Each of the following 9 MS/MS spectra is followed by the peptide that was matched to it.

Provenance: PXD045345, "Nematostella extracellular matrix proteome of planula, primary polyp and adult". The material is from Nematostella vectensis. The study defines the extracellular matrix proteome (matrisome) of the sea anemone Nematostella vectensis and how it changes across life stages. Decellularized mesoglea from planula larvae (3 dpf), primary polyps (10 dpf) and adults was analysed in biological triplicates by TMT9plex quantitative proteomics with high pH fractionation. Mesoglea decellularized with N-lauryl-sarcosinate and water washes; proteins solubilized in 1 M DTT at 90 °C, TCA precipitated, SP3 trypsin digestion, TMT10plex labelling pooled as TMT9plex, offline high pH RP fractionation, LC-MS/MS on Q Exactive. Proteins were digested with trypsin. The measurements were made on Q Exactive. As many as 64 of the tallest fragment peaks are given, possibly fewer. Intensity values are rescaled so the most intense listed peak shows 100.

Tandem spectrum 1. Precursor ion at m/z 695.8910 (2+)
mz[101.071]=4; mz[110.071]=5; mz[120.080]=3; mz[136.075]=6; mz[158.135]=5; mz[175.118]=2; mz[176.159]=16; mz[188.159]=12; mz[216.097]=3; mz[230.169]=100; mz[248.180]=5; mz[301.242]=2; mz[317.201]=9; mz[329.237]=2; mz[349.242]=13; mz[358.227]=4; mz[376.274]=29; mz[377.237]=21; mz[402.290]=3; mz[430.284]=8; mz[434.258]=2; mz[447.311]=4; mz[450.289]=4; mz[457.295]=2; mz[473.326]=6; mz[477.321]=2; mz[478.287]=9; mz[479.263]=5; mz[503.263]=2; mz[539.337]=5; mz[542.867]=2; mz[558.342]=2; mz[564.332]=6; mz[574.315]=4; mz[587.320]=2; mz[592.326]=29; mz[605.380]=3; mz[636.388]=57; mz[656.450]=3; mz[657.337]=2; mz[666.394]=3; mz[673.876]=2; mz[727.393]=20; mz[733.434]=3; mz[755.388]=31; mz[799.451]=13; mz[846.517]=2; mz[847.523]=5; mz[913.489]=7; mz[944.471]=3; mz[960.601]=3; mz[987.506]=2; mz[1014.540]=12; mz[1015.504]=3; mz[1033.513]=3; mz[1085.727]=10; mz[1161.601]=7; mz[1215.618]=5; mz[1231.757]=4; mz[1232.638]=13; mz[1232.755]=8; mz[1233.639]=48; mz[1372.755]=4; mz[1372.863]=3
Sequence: (tmt)-FTNYPYK(tmt)
Confidence: very strong, 99%
Intensity explained: 61%
Matched peaks:
120.08 imm F
136.08 imm Y
216.10 int. TN
230.17 cleaved tag
349.24 a1
376.27 y1
377.24 b1
450.29 a2
478.29 b2
539.34 y2
564.33 a3
574.32 b3-H2O
592.33 b3
636.39 y3
727.39 a4
755.39 b4
799.45 y4
913.49 y5
987.51 a6
1014.54 y6
1015.50 b6

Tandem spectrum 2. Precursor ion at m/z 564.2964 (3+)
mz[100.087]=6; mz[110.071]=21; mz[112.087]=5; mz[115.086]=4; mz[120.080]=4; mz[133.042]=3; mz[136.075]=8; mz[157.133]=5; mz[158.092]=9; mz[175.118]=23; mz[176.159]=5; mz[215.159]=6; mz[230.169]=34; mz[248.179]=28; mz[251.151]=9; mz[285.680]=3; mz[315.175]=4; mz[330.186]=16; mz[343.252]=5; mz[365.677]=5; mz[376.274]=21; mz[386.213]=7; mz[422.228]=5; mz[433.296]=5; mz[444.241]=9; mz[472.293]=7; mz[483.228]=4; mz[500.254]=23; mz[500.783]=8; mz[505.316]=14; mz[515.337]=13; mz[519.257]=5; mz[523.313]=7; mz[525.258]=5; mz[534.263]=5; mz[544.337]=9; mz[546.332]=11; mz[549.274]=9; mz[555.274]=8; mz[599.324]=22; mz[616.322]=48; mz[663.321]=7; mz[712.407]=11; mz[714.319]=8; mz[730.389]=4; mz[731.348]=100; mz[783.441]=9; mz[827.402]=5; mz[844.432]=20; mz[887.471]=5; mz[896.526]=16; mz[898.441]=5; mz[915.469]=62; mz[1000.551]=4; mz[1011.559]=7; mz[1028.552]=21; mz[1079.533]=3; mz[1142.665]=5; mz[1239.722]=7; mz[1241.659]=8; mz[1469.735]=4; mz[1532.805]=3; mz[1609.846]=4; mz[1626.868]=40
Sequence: (tmt)-RDDDIAIVNAGM(ox)R
Confidence: very strong, 99%
Intensity explained: 59%
Matched peaks:
112.09 imm R-NH3
158.09 y1-NH3
175.12 y1
230.17 cleaved tag
251.15 b2++
315.18 y3-CH4SO
386.21 y4-CH4SO
500.25 y5-CH4SO
599.32 y6-CH4SO
616.32 b3
663.32 y6
712.41 y7-CH4SO
714.32 b4-NH3
731.35 b4
783.44 y8-CH4SO
827.40 b5-NH3
844.43 b5
887.47 a6
896.53 y9-CH4SO
898.44 b6-NH3
915.47 b6
1000.55 a7
1011.56 y10-CH4SO
1028.55 b7
1241.66 b9

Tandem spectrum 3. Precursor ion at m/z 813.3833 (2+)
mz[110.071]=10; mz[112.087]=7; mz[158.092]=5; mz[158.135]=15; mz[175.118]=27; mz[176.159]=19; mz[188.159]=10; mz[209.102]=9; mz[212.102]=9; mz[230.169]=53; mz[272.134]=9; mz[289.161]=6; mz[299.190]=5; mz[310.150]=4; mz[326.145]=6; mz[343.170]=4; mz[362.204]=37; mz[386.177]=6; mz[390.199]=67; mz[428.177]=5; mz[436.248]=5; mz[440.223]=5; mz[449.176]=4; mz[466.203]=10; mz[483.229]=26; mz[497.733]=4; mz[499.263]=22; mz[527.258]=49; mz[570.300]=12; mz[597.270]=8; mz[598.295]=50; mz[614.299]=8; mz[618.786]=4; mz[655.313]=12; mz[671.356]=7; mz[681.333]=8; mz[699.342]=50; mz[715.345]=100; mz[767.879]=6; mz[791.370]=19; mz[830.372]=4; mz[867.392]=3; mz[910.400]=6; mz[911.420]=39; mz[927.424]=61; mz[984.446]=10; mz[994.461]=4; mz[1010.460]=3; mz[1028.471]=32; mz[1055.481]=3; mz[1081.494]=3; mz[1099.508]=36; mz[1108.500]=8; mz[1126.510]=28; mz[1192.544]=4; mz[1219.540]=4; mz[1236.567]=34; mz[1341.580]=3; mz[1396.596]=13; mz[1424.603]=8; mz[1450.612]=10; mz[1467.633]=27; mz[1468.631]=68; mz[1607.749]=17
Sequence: (tmt)-C(cam)HATPDTNPNNR
Confidence: very strong, 99%
Intensity explained: 75%
Matched peaks:
110.07 imm H
112.09 imm R-NH3
158.09 y1-NH3
175.12 y1
209.10 int. HA
212.10 int. NP
230.17 cleaved tag
272.13 y2-NH3
289.16 y2
310.15 int. HAT
326.15 int. NPN
362.20 a1
386.18 y3-NH3
390.20 b1
428.18 int. PDTN
483.23 y4-NH3
497.73 b7-H2O++
499.26 a2
527.26 b2
570.30 a3
597.27 y5-NH3
598.30 b3
614.30 y5
618.79 y11++
681.33 b4-H2O
699.34 b4
715.35 y6
830.37 y7
910.40 y8-NH3
911.42 b6
927.42 y8
994.46 b7-H2O
1010.46 y9-H2O
1028.47 y9
1081.49 y10-H2O
1099.51 y10
1108.50 b8-H2O
1126.51 b8
1219.54 y11-NH3
1236.57 y11

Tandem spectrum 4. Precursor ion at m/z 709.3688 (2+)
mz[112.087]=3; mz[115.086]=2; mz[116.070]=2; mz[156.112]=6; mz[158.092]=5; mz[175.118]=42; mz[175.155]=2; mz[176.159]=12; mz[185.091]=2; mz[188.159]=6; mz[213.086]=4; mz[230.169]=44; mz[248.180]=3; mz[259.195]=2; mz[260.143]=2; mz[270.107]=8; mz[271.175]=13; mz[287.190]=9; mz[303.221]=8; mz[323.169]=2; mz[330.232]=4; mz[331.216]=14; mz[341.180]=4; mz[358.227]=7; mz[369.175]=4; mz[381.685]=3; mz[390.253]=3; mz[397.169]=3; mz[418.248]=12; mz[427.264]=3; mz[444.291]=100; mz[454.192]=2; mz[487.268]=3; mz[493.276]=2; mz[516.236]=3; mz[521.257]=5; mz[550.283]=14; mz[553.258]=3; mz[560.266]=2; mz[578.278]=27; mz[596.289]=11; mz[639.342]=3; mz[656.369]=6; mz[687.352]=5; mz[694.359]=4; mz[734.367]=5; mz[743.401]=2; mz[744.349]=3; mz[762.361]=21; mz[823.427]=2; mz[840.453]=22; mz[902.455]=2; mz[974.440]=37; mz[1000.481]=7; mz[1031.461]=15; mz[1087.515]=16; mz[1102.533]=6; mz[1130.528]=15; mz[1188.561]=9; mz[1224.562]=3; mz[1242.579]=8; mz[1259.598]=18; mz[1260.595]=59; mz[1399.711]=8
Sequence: (tmt)-TSC(cam)PSPDGVIR
Confidence: very strong, 99%
Intensity explained: 70%
Matched peaks:
112.09 imm R-NH3
158.09 y1-NH3
175.12 y1
185.09 int. PS
213.09 int. PD
230.17 cleaved tag
270.11 int. PDG
271.18 y2-NH3
303.22 a1
331.22 b1
369.18 int. PDGV
390.25 a2
397.17 int. PSPD
418.25 b2
427.26 y4-NH3
444.29 y4
454.19 int. PSPDG
550.28 a3
553.26 int. PSPDGV
560.27 b3-H2O
578.28 b3
639.34 y6-NH3
656.37 y6
734.37 a5
743.40 y7
744.35 b5-H2O
762.36 b5
823.43 y8-NH3
840.45 y8
974.44 b7
1000.48 y9
1031.46 b8
1087.52 y10
1102.53 a9
1130.53 b9

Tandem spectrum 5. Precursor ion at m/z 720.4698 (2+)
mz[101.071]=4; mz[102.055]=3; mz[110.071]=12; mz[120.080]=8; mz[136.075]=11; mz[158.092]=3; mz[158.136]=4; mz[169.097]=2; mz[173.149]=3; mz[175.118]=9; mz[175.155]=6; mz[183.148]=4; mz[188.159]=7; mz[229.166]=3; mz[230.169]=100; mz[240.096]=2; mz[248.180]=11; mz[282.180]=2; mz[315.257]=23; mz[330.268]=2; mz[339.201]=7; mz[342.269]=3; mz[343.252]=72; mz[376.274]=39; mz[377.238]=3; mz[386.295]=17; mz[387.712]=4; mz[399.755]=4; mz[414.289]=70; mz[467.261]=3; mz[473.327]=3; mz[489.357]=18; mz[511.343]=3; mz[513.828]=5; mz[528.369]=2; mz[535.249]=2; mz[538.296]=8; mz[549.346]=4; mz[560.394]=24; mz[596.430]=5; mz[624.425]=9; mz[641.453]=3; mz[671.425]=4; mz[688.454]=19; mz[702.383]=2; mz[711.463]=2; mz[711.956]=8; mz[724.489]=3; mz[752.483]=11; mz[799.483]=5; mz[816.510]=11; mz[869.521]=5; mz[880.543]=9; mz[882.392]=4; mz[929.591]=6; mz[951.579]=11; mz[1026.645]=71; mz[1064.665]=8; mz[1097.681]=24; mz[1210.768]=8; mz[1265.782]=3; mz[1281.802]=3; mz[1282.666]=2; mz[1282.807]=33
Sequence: (tmt)-LAPLQQALK(tmt)
Confidence: very strong, 99%
Intensity explained: 78%
Matched peaks:
101.07 imm Q
169.10 int. AP
230.17 cleaved tag
282.18 int. APL
315.26 a1
339.20 int. PLQ
343.25 b1
376.27 y1
386.30 a2
414.29 b2
467.26 int. PLQQ
489.36 y2
511.34 b3
513.83 y7++
538.30 int. PLQQA
549.35 y8++
560.39 y3
596.43 a4
624.43 b4
671.43 y4-NH3
688.45 y4
711.46 precursor-H2O++
711.96 precursor-NH3++
724.49 a5
752.48 b5
799.48 y5-NH3
816.51 y5
880.54 b6
929.59 y6
951.58 b7
1026.65 y7
1064.67 b8
1097.68 y8

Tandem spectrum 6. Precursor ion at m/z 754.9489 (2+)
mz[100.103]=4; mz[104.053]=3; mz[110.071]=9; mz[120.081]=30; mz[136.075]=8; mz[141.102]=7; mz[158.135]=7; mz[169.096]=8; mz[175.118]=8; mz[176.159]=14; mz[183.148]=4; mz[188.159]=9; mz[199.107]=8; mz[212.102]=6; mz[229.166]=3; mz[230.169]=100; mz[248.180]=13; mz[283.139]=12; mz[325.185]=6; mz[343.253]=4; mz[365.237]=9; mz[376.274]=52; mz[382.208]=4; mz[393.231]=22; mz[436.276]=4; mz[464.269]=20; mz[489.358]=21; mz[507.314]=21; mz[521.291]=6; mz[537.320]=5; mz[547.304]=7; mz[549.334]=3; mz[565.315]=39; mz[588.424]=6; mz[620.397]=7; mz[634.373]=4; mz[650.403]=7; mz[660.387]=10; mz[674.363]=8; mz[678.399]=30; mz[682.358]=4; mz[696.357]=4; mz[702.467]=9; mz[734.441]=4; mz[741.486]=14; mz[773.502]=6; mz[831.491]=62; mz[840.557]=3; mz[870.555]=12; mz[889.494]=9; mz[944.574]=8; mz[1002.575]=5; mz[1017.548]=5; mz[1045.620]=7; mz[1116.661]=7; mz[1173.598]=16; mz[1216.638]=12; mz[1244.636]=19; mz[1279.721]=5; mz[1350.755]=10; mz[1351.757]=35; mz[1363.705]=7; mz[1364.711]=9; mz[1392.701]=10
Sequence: (tmt)-YATLPNIMK(tmt)
Confidence: very strong, 99%
Intensity explained: 55%
Matched peaks:
104.05 imm M
136.08 imm Y
212.10 int. PN
230.17 cleaved tag
325.19 int. LPN
365.24 a1
376.27 y1
393.23 b1
436.28 a2
464.27 b2
507.31 y2
537.32 a3
547.30 b3-H2O
565.32 b3
620.40 y3
650.40 a4
660.39 b4-H2O
678.40 b4
734.44 y4
831.49 y5
889.49 b6
944.57 y6
1002.58 b7
1045.62 y7
1116.66 y8

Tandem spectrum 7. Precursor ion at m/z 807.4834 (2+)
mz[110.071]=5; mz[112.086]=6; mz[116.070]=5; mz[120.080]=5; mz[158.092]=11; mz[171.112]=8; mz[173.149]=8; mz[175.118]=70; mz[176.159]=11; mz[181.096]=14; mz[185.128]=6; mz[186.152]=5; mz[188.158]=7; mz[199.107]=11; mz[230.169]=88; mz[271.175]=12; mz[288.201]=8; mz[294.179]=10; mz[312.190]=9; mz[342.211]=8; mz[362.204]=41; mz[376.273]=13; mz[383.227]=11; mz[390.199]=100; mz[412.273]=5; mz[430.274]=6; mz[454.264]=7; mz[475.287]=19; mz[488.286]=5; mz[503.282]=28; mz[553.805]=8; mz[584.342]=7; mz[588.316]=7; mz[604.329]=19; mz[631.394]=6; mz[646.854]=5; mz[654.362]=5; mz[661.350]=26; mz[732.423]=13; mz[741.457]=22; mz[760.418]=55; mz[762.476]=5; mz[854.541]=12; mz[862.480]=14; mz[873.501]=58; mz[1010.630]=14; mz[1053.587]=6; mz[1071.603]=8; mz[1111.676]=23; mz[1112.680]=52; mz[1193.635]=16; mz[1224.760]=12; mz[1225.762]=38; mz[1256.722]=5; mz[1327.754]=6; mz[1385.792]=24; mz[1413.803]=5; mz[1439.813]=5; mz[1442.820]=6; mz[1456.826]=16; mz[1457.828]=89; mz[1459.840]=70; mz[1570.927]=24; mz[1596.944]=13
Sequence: (tmt)-C(cam)ITGVLPTLAALR
Confidence: very strong, 99%
Intensity explained: 60%
Matched peaks:
112.09 imm R-NH3
158.09 y1-NH3
171.11 int. PT-CO
175.12 y1
181.10 int. PT-H2O
185.13 int. LA
199.11 int. PT
230.17 cleaved tag
271.18 y2-NH3
288.20 y2
294.18 int. LPT-H2O
312.19 int. LPT
342.21 y3-NH3
362.20 a1
383.23 int. PTLA
390.20 b1
430.27 y4
454.26 int. PTLAA
475.29 a2
503.28 b2
604.33 b3
661.35 b4
732.42 a5
741.46 y7
760.42 b5
854.54 y8
873.50 b6
1010.63 y10
1053.59 b8-H2O
1071.60 b8
1111.68 y11
1224.76 y12

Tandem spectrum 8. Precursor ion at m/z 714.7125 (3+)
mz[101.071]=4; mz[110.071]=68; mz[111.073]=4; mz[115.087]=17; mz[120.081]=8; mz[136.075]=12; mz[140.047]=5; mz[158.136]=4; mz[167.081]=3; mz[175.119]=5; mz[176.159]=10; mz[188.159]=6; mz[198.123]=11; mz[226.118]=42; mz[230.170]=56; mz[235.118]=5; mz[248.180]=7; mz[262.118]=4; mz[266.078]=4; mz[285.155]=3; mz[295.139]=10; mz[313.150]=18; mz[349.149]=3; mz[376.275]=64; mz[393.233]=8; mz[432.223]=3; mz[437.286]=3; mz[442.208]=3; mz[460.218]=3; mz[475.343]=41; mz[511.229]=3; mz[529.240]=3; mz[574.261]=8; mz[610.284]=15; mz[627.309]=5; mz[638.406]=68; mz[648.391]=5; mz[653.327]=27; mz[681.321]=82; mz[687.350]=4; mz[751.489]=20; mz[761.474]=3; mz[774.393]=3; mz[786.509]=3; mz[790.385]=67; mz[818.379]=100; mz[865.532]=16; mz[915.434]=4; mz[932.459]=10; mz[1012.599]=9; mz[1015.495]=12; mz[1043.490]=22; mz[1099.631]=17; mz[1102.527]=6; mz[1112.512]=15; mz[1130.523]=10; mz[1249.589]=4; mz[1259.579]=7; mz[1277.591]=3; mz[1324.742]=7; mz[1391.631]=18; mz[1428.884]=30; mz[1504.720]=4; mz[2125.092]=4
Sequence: (tmt)-YC(cam)GAHPQSFNIYVK(tmt)
Confidence: very strong, 99%
Intensity explained: 86%
Matched peaks:
101.07 imm Q
110.07 imm H
111.07 imm H 13C
120.08 imm F
136.08 imm Y
198.12 int. PQ-CO
226.12 int. PQ
230.17 cleaved tag
235.12 int. HP
262.12 int. FN
295.14 int. PQS-H2O
313.15 int. PQS
349.15 int. SFN
376.28 y1
393.23 b1
460.22 int. PQSF
475.34 y2
574.26 int. PQSFN
610.28 b3
638.41 y3
653.33 a4
681.32 b4
751.49 y4
790.39 a5
818.38 b5
865.53 y5
915.43 b6
1012.60 y6
1015.50 a7
1043.49 b7
1099.63 y7
1102.53 a8
1112.51 b8-H2O
1130.52 b8
1249.59 a9
1259.58 b9-H2O
1277.59 b9
1324.74 y9
1391.63 b10
1504.72 b11

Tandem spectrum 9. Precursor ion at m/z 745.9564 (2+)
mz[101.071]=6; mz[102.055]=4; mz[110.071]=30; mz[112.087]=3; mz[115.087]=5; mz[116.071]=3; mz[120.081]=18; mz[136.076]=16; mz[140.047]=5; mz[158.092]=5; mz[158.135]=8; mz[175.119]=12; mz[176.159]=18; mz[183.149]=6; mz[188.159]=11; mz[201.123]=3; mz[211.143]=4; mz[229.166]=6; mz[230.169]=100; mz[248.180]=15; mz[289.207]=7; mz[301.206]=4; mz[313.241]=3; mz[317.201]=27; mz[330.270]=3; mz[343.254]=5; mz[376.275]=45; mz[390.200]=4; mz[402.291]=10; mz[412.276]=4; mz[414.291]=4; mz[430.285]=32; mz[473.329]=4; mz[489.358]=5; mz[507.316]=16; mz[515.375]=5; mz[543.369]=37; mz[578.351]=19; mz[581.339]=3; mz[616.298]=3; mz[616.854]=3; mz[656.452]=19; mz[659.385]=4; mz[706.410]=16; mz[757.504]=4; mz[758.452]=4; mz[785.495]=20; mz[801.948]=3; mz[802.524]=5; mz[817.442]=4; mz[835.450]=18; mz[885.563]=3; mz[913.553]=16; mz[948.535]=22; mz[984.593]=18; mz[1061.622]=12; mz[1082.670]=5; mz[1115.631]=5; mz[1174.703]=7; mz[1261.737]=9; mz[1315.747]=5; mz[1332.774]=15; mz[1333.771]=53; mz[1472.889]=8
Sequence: (tmt)-SLLLEQAMK(tmt)
Confidence: very strong, 99%
Intensity explained: 60%
Matched peaks:
101.07 imm Q
102.06 imm E
230.17 cleaved tag
289.21 a1
317.20 b1
376.28 y1
402.29 a2
412.28 b2-H2O
430.29 b2
507.32 y2
515.38 a3
543.37 b3
578.35 y3
656.45 b4
706.41 y4
757.50 a5
785.50 b5
817.44 y5-H2O
835.45 y5
885.56 a6
913.55 b6
948.54 y6
984.59 b7
1061.62 y7
1115.63 b8
1174.70 y8